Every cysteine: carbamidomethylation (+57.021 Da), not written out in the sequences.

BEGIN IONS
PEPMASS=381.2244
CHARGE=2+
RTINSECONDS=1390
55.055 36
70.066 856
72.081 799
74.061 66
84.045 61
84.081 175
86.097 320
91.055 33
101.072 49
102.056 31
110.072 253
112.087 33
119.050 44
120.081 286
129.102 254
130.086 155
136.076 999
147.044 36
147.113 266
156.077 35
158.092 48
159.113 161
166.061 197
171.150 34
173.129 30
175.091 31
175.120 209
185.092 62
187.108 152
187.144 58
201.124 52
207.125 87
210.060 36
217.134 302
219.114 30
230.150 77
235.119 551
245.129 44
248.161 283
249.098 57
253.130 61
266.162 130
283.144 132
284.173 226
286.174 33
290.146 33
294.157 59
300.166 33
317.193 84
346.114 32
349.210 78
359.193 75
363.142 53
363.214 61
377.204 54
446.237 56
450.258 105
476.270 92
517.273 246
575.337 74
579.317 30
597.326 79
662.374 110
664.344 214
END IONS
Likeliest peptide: VSVVETK
P(correct): 0.99
Modified residues: none; Formula: C33H60N8O12; Precursor mass error: +1.5 ppm; Intensity explained: 32%; Source protein: ABC transmembrane type-1 domain-containing protein (haf-3, O17895); Residues: 53-59; Termini: one end was not made by the enzyme
Labelled peaks:
ion	m/z
y1	147.113
y2	248.161
y3	377.204
y4	476.270
y5	575.337
y6	662.374
b2	187.108
b3	286.174
y1-H2O	129.102
y1-NH3	130.086
y2-H2O	230.150
y3-H2O	359.193
b6-H2O	597.326
a2	159.113
V immonium	72.081
T immonium	74.061
E-H2O immonium	84.045
K-NH3 immonium	84.081
E immonium	102.056

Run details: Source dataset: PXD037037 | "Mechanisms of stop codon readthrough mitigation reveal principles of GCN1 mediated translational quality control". Organisms in this study: Caenorhabditis elegans and Homo sapiens. Proteolytic enzyme: trypsin. Fragmentation: HCD; instrument: Q Exactive HF.